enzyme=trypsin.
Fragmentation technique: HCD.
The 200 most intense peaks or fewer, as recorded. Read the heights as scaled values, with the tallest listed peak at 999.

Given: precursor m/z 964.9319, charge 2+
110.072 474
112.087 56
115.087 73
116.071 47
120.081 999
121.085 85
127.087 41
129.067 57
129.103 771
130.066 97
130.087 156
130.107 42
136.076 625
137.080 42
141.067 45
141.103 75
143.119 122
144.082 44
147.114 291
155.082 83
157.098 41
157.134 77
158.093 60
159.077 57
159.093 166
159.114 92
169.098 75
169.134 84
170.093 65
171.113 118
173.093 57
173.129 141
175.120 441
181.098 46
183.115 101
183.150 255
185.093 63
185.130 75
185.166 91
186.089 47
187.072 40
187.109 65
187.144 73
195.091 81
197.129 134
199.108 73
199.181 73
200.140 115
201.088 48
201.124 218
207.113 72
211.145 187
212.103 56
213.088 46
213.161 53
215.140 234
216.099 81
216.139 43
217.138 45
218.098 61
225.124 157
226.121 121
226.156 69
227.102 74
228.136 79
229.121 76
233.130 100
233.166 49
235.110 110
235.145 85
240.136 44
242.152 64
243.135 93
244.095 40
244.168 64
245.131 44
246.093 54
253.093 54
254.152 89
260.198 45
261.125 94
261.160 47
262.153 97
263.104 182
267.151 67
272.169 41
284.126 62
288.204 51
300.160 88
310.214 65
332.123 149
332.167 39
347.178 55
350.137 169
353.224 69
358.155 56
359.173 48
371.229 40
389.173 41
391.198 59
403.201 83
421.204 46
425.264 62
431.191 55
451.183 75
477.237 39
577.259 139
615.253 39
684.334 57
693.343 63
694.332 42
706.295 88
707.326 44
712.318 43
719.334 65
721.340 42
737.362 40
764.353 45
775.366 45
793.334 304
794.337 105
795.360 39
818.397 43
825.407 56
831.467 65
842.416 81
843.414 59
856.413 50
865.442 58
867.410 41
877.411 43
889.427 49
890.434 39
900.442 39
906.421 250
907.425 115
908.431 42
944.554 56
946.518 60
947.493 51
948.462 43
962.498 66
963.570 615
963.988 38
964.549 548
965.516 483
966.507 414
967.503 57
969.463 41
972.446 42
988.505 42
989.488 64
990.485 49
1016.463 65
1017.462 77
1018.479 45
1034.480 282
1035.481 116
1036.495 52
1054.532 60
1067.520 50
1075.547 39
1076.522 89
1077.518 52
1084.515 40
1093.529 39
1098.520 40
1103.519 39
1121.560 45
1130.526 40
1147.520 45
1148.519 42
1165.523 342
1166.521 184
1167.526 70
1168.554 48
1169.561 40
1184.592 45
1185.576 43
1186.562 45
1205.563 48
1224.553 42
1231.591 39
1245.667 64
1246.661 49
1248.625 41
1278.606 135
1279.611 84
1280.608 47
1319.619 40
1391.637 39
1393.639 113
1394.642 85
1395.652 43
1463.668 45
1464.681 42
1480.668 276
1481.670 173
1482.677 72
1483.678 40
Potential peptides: {"FDSVSDLMQLSEGEESR": "very high, 99%"}
Formula: C79H125N21O33S
Mass error: +1.2 ppm
Bonds covered: 13 of 16
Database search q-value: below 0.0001
Neutral mass: 1927.849 Da
Residues the ladder does not order: F1-D2, S11-E12, G13-E14
Fragment ions: 112.087 immonium R-NH3, 120.081 immonium F, 121.085 immonium F isotope, 158.093 y1-NH3, 175.120 y1, 235.110 a2, 262.153 y2, 263.104 b2, 332.123 b3-H2O, 350.137 b3, 391.198 y3, 431.191 b4-H2O, 577.259 y5, 764.353 b7, 793.334 y7, 794.337 y7 isotope, 906.421 y8, 907.425 y8 isotope, 908.431 y8 2nd isotope, 1016.463 y9-H2O, 1017.462 y9-NH3, 1034.480 y9, 1035.481 y9 isotope, 1147.520 y10-H2O, 1148.519 y10-H2O isotope, 1165.523 y10, 1166.521 y10 isotope, 1167.526 y10 2nd isotope, 1205.563 b11-H2O, 1278.606 y11, 1279.611 y11 isotope, 1280.608 y11 2nd isotope, 1393.639 y12, 1394.642 y12 isotope, 1395.652 y12 2nd isotope, 1480.668 y13, 1481.670 y13 isotope, 1482.677 y13 2nd isotope, 1483.678 y13 3rd isotope